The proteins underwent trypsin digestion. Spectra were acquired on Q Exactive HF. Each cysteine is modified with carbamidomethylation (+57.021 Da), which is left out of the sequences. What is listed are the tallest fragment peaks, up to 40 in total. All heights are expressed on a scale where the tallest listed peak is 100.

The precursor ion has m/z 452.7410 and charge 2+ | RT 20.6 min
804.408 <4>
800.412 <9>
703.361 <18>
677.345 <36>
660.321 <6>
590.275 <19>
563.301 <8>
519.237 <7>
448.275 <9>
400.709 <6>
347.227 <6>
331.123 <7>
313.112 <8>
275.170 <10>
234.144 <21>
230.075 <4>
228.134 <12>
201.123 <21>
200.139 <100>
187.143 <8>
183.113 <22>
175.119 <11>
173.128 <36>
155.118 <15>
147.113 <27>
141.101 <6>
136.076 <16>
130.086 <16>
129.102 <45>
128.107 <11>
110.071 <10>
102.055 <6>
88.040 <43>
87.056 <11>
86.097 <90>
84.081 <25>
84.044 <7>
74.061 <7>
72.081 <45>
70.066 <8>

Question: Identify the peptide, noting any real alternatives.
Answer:
#1 NINDTISK [very strong]

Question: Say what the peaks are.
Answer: y1 at 147.113; y2 at 234.144; y3 at 347.227; y4 at 448.275; y5 at 563.301; y6 at 677.345; b2 at 228.134; y1-H2O at 129.102; y1-NH3 at 130.086; y6-NH3 at 660.321; a1 at 87.056; a2 at 200.139; int. ND at 230.075; int. NDT-H2O at 313.112; int. NDT at 331.123; immonium T at 74.061; immonium K-NH3 at 84.081; immonium L/I at 86.097; immonium D at 88.040
Probable second peptide in the scan: VTLAEDGAK [z=2] - b2 at 201.123; y3 at 275.170; y5 at 519.237; y6 at 590.275; y7 at 703.361; y8 at 804.408